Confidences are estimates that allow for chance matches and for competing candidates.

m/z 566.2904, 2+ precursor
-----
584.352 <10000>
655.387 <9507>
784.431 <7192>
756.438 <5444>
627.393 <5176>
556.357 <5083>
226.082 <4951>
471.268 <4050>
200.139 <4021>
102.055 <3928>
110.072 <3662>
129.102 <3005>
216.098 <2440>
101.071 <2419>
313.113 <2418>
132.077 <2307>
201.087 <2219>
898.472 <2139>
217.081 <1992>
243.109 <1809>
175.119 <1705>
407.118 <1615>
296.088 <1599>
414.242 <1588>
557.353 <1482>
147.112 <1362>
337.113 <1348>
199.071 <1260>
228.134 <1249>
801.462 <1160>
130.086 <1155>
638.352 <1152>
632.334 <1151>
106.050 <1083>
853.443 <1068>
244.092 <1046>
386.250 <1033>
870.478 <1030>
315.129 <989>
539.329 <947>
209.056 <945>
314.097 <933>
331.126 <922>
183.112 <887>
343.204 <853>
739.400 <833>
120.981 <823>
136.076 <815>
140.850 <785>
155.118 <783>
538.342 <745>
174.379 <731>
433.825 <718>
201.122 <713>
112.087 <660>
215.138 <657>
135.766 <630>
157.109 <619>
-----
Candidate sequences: {"RVSAGLAENQS": 0.99}
Mods: none | Calculated monoisotopic mass: 1130.5680 Da | Error: -1.5 ppm | Bond coverage: 8 of 10 | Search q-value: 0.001 | From protein: Photosystem II CP47 reaction center protein (psbB, P56777) | Position in protein: 287-297 | Organism: Arabidopsis thaliana | Measured neutral mass: 1130.566 Da | Termini: one end was not made by the enzyme | Order not shown by the fragments: R1-S3
What each peak is:
106.050: y1
343.204: b3
414.242: b4
471.268: b5
584.352: b6
655.387: b7
784.431: b8
898.472: b9
216.098: y2-H2O
217.081: y2-NH3
331.126: y3-NH3
638.352: b7-NH3
386.250: a4
556.357: a6
627.393: a7
756.438: a8
870.478: a9
315.129: AEN internal
101.071: Q immonium
102.055: E immonium
112.087: R-NH3 immonium

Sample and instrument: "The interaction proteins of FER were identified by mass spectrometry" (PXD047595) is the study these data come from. Biological source: Arabidopsis thaliana. Experimental condition: genotype: FER-GFP transgenic; treatment: FER-GFP pull-down. Proteolysis: trypsin. Run on Q Exactive Plus, fragmented with HCD.